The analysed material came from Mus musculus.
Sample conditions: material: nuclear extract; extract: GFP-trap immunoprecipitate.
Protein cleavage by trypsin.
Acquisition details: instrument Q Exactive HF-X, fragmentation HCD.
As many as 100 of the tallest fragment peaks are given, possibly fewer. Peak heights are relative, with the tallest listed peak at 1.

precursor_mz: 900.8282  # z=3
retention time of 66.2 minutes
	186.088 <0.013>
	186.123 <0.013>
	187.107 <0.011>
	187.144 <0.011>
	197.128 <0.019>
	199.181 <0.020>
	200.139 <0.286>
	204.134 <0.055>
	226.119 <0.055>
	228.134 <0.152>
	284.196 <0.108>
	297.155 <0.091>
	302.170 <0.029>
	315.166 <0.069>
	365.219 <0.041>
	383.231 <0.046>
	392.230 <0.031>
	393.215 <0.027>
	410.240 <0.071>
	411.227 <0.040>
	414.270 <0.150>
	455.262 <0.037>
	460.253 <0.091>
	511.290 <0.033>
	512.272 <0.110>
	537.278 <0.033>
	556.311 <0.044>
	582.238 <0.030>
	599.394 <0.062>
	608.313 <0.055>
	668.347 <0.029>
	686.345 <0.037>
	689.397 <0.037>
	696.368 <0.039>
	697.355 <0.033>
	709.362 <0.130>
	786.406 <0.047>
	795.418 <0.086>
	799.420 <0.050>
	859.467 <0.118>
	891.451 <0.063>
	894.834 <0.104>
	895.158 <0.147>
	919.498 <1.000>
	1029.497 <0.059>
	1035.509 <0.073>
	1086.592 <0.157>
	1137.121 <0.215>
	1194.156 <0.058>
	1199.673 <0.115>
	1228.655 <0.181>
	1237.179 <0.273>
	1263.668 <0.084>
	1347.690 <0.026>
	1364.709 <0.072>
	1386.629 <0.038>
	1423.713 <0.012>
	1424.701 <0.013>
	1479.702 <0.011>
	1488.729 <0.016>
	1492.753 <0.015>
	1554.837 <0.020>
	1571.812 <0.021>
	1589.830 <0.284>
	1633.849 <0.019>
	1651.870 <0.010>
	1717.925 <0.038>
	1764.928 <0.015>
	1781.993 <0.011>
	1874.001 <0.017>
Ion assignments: 537.278 is y4 | 608.313 is y5 +A | 709.362 is y6 +T | 919.498 is y8 +PL | 460.253 is y8(2+) | 1263.668 is y12 | 1364.709 is y13 +T | 1589.830 is y15 +PQ | 795.418 is y15(2+) | 1717.925 is y16 +K | 859.467 is y16(2+) | 1874.001 is y18 +GV | 1086.592 is y21(2+) +GQL | 1137.121 is y22(2+) +T | 1237.179 is y24(2+) +SI | 228.134 is b2 +QV | 315.166 is b3 +S | 1347.690 is y13-NH3 | 1571.812 is y15-H2O | 786.406 is y15-H2O(2+) | 1228.655 is y24-NH3(2+) | 297.155 is b3-H2O | 410.240 is b4-H2O | 411.227 is b4-NH3 | 511.290 is b5-H2O | 512.272 is b5-NH3 | 696.368 is b7-H2O | 697.355 is b7-NH3 | 1651.870 is b17-NH3 | 200.139 is a2 | 895.158 is prec-NH3(3+) | 186.088 is int(GQ) | 187.107 is int(VS) | 226.119 is int(PQ) | 302.170 is int(SIT) | 383.231 is int(PLTA) | 455.262 is int(KPQT)
Ranked matches: {"QVSITGQLGVKPQTGSSIPLTATNFR": "secure"}
Modifications: none | Calculated monoisotopic mass: 2699.4606 Da | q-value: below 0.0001 | Protein: Nuclear factor related to kappa-B-binding protein (Nfrkb, Q6PIJ4) | Protein positions: 918-943 | Measured neutral mass: 2699.463 Da | Residues whose order the peaks leave open: Q1-V2, G6-L8, G9-V10, P12-Q13, G15-I18, P19-L20, T23-R26